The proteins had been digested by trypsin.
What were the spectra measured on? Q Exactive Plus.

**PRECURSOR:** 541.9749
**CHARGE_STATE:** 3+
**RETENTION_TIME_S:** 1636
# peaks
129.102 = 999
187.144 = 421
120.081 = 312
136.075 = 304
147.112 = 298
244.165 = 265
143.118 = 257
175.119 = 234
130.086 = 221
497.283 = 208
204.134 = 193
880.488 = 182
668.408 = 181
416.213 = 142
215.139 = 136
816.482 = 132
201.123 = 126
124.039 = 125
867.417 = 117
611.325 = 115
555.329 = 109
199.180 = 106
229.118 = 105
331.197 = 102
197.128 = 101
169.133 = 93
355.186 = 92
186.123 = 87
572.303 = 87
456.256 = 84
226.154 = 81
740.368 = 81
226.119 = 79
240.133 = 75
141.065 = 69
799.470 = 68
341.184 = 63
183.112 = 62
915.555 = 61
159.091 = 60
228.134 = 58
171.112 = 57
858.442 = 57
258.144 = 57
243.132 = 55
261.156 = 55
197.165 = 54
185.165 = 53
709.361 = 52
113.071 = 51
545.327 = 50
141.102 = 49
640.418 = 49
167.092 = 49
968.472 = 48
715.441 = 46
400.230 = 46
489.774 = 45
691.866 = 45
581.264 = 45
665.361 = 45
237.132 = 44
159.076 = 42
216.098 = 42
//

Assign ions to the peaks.
147.112 is y(1) +K | 244.165 is y(2) +P | 331.197 is y(3) +S | 545.327 is y(5) +TL | 816.482 is y(8) +TGI | 915.555 is y(9) +V | 691.866 is y(14)++ | 572.303 is b(6) | 709.361 is b(7) +H | 355.186 is b(7)++ | 129.102 is y(1)-H2O | 130.086 is y(1)-NH3 | 226.154 is y(2)-H2O | 400.230 is y(8)-NH3++ | 611.325 is y(12)-NH3++ | 141.102 is b(3)-H2O++ | 240.133 is int LGS-H2O | 258.144 is int LGS

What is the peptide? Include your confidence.
KLGSDAHVTGITLSPK
Assignment confidence: 99%